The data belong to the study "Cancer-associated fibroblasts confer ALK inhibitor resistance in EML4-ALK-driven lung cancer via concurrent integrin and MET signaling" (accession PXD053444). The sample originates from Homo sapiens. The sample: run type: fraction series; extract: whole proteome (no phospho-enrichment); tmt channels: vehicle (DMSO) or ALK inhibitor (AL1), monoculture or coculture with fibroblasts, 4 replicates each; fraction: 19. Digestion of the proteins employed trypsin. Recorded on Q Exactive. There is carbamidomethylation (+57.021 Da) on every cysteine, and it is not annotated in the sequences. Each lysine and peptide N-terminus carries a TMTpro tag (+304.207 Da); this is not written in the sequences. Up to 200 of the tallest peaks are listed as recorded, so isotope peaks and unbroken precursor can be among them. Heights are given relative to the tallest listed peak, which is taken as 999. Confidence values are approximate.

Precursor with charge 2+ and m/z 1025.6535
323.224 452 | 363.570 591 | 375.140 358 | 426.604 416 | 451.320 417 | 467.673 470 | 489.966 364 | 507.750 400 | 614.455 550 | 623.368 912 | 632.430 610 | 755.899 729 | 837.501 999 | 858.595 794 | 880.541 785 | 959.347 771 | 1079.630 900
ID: TILLLLLETLGDK
Match probability: 0.99
Not ruled out: none in contention
Molecular formula: C83[13C]14H170N16[15N]4O26 | Explained intensity: 44% | Order not fixed by the main ion series: T1-L3, L7-E8, T9-L10, G11-D12
Fragment matches: y1 at 451.320, y3 at 623.368, b3 at 632.430, y5 at 837.501, b5 at 858.595, y7 at 1079.630